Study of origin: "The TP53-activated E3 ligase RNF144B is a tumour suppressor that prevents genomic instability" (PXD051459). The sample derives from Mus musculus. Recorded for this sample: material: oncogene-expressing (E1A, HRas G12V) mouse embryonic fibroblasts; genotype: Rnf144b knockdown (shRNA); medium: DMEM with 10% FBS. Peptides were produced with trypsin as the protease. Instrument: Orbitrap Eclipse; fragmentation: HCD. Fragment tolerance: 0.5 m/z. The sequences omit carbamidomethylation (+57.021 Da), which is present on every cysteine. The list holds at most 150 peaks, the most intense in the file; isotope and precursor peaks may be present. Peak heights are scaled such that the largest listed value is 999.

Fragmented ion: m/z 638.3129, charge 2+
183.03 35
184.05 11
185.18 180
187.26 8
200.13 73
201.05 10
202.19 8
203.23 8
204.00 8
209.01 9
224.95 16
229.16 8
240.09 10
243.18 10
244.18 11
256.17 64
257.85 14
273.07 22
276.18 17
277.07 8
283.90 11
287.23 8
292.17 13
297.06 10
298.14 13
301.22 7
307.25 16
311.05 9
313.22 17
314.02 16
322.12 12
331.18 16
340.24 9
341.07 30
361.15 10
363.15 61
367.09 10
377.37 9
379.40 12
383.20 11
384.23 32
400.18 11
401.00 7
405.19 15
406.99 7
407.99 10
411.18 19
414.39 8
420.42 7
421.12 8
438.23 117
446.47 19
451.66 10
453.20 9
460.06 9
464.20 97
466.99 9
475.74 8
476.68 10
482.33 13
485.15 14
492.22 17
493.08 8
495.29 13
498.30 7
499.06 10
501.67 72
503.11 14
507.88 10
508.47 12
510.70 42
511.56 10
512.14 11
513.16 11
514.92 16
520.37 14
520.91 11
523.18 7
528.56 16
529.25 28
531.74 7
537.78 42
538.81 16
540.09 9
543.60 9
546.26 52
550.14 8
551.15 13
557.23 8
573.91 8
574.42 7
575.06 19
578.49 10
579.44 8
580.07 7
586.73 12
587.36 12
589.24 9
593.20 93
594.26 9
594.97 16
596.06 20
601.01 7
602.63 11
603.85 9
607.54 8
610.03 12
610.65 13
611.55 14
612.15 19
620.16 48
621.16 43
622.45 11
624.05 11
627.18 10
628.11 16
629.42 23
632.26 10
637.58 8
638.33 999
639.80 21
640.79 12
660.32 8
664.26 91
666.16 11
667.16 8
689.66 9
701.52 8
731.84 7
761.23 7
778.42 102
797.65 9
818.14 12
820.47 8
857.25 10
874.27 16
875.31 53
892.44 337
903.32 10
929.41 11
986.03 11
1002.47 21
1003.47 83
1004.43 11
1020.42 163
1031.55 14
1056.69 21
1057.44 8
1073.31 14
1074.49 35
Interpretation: ALAQNNAETSEK
Conf.: high
Modifications: none
Theoretical neutral mass: 1274.6103 Da
Precursor error: +0.8 ppm
Measured neutral mass: 1274.611 Da
Peptide ends: one end was not made by the enzyme
Residues whose order the peaks leave open: A1-L2, E11-K12
Fragment annotation: 185.18 (b2); 256.17 (b3); 276.18 (y2); 363.15 (y3); 384.23 (b4); 464.20 (y4); 498.30 (b5); 501.67 (y9-H2O^2); 510.70 (y9^2); 546.26 (y10^2); 593.20 (y5); 664.26 (y6); 778.42 (y7); 875.31 (y8-NH3); 892.44 (y8); 1002.47 (y9-H2O); 1003.47 (y9-NH3); 1004.43 (y9-NH3 iso1); 1020.42 (y9); 1074.49 (y10-NH3)